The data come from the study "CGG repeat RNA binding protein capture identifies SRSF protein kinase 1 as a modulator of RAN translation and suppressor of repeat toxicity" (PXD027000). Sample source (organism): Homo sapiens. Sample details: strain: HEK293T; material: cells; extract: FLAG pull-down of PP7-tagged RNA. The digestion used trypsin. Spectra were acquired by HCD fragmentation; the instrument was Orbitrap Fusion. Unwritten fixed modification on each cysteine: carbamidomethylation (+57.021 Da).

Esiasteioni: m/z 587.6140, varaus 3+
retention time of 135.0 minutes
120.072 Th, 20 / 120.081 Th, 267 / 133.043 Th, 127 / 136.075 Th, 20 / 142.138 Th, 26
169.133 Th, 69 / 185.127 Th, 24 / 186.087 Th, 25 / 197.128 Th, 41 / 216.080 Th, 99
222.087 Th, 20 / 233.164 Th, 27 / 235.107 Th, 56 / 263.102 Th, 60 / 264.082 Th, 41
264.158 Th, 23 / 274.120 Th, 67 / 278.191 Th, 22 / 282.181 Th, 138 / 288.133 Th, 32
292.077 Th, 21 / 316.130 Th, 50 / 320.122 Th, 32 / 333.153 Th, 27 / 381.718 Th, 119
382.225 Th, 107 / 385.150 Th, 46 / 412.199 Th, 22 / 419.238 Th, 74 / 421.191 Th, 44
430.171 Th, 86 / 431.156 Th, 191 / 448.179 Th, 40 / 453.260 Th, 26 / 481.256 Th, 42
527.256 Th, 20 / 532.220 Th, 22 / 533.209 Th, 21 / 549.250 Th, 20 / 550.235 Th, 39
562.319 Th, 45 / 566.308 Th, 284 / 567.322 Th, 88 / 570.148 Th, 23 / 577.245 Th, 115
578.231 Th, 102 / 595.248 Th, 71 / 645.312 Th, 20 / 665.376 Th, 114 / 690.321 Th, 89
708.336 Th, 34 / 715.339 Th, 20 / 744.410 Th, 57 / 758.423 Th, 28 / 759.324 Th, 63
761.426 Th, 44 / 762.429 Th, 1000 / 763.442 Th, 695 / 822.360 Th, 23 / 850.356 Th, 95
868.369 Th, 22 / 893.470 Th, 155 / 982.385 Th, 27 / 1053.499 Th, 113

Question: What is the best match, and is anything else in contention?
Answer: QGFDFLCMPVFHPR[+10.0083] - confident

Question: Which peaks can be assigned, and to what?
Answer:
120.081 → immonium F
133.043 → immonium C(cam)
169.133 → int PV-CO
185.127 → y1
186.087 → b2
197.128 → int PV
235.107 → int FD-CO
263.102 → int FD
264.082 → int CM-CO
274.120 → int LC
282.181 → y2
292.077 → int CM
316.130 → b3-NH3
320.122 → int GFD
333.153 → b3
381.718 → y6^2
419.238 → y3
421.191 → int FLC
430.171 → b4-H2O
431.156 → b4-NH3
448.179 → b4
481.256 → int PVFH
527.256 → y8^2
566.308 → y4
577.245 → b5-H2O
595.248 → b5
665.376 → y5
690.321 → b6-H2O
708.336 → b6
762.429 → y6
850.356 → b7-H2O
868.369 → b7
893.470 → y7
982.385 → b8-NH3
1053.499 → y8

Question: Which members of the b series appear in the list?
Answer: b2, b3, b4, b5, b6 and b7.

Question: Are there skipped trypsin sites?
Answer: It has none.

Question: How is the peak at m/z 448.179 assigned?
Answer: m/z 448.179 = b4; the first 4 residues (QGFD), charge 1+.